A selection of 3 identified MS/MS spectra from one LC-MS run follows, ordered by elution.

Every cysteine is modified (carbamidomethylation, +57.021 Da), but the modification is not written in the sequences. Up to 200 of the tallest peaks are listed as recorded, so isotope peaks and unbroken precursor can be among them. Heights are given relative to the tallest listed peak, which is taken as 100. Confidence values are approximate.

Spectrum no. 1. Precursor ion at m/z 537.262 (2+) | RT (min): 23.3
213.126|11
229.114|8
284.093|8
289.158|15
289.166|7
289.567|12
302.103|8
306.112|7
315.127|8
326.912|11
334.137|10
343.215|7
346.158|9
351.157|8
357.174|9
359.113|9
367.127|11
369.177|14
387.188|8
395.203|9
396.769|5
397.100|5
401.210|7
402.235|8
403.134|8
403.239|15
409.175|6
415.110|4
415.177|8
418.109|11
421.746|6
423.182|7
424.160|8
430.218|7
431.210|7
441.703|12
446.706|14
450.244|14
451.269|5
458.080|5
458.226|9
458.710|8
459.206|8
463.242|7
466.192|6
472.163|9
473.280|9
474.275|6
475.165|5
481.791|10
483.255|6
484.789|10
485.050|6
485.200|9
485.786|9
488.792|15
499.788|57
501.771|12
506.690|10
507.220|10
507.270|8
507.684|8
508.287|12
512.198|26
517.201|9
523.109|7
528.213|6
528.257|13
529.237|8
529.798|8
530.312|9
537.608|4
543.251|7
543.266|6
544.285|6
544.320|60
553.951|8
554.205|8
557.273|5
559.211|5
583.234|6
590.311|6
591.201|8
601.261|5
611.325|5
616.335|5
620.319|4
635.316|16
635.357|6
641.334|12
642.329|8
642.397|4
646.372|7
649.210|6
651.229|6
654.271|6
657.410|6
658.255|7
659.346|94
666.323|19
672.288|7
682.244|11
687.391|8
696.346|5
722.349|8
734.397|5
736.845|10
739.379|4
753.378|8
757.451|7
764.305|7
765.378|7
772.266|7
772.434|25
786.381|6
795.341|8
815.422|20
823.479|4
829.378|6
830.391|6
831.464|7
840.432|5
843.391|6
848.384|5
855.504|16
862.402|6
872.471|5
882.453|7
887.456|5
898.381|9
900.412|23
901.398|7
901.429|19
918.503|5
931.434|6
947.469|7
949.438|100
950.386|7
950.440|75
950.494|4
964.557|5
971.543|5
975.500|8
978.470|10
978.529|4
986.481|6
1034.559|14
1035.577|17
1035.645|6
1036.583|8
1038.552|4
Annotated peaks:
289.166,y3 +GGR
473.280,y5 +AI
544.320,y6 +A
659.346,y7 +D
772.434,y8 +I
887.456,y9 +D
302.103,b3 +EGD
415.177,b4 +I
672.288,b7 +DAA
641.334,y7-H2O
642.329,y7-NH3
284.093,b3-H2O
512.198,b5-H2O
583.234,b6-H2O
654.271,b7-H2O
387.188,a4
528.257,prec-H2O(2+)
Shortlist: {"EGDIDAAIGGR": "99%"}
Calculated mass: 1072.5149 Da | Source protein: Two-component response regulator protein (CCNA_01845, A0A0H3C8Y0) | Residues: 120-130 | Protein's organism: Caulobacter vibrioides | Neutral mass: 1072.509 Da

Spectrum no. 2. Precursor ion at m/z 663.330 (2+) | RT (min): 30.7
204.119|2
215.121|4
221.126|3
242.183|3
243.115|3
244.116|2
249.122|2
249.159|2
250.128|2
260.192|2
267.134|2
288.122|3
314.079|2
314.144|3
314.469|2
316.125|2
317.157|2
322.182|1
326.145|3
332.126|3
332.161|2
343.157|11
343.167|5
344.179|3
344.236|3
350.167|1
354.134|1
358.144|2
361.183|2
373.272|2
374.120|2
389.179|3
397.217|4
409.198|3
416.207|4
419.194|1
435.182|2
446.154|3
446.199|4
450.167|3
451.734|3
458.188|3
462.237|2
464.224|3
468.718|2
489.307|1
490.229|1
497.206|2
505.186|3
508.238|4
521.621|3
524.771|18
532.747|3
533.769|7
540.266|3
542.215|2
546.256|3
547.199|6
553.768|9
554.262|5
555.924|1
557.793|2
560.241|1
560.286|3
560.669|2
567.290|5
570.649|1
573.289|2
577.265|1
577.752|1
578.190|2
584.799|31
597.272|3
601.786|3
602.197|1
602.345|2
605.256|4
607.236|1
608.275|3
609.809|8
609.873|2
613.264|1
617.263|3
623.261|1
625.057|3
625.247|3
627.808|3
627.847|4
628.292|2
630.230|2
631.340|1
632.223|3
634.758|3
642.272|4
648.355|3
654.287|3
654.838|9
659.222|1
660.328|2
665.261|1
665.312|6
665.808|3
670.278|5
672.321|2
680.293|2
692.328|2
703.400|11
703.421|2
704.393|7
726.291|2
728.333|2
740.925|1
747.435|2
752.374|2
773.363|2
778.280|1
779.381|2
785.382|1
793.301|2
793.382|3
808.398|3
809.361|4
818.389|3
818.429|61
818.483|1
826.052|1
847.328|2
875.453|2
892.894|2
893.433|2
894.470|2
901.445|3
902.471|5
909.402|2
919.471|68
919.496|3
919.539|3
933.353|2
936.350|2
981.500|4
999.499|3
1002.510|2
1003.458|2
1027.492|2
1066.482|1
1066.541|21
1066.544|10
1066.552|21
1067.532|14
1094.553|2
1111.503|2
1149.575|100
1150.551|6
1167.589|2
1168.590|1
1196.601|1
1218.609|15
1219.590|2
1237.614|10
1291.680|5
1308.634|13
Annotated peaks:
260.192,y2 +LK
373.272,y3 +I
602.345,y5 +ND
703.400,y6 +T
818.429,y7 +D
919.471,y8 +T
1066.541,y9 +F
533.769,y9(2+)
1167.589,y10 +T
627.808,y11(2+) +S
508.238,b5
623.261,b6 +D
1066.482,b10
901.445,y8-H2O
451.734,y8-NH3(2+)
524.771,y9-H2O(2+)
1149.575,y10-H2O
1150.551,y10-NH3
1237.614,y11-NH3
389.179,b4-H2O
490.229,b5-H2O
605.256,b6-H2O
936.350,b9-NH3
221.126,internal TF-CO
249.122,internal TF
332.161,internal TFT-H2O
343.157,internal NDI
350.167,internal TFT
1168.590,y10 13C
Shortlist: {"ASTFTDTNDILK": "99%"}
Calculated mass: 1324.6511 Da | Source protein: TonB-dependent outer membrane receptor (CCNA_01149, A0A0H3C8R7) | Residues: 79-90 | Protein's organism: Caulobacter vibrioides | Neutral mass: 1324.645 Da

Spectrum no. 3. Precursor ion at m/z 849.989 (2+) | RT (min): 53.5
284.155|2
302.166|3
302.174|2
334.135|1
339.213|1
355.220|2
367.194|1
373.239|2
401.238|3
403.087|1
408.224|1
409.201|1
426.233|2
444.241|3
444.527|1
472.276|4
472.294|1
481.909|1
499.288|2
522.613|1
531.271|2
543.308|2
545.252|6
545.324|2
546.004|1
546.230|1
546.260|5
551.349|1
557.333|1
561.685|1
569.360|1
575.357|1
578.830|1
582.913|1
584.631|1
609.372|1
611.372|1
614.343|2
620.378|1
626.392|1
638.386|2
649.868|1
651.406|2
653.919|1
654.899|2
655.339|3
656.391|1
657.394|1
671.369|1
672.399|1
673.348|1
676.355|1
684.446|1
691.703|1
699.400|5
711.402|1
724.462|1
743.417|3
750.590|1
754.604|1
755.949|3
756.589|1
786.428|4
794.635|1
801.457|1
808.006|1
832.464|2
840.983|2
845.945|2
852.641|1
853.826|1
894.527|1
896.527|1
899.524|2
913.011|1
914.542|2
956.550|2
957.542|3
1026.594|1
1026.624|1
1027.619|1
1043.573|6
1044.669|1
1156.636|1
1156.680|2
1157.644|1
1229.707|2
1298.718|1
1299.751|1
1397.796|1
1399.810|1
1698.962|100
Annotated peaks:
545.252,y5
673.348,y6 +K
786.428,y7 +L
899.524,y8 +L
956.550,y9 +G
1043.573,y10 +S
1156.636,y11 +L
578.830,y11(2+)
614.343,y12(2+) +A
1298.718,y13 +A
649.868,y13(2+)
1397.796,y14 +V
699.400,y14(2+)
755.949,y15(2+) +L
302.174,b3 +STL
401.238,b4 +V
472.276,b5 +A
543.308,b6 +A
656.391,b7 +L
743.417,b8 +S
1026.624,b11 +GLL
626.392,b13(2+) +KP
655.339,y6-H2O
284.155,b3-H2O
638.386,b7-H2O
840.983,prec-H2O(2+)
1698.962,prec
657.394,b7 13C
1027.619,b11 13C
1157.644,y11 13C
Shortlist: {"STLVAALSGLLKPDEGK": "99%"}
Calculated mass: 1697.9564 Da | Source protein: ABC transporter ATP-binding protein (CCNA_02173, A0A0H3C9Q6) | Residues: 57-73 | Protein's organism: Caulobacter vibrioides | Neutral mass: 1697.963 Da

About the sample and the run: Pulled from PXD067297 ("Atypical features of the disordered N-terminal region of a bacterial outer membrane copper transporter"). The sample analysed here came from Caulobacter vibrioides NA1000. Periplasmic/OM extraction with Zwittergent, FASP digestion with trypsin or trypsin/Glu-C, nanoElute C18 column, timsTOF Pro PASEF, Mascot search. Experimental condition: strain: NA1000; medium: PYE. Digestion enzyme: trypsin. Acquisition instrument: timsTOF Pro.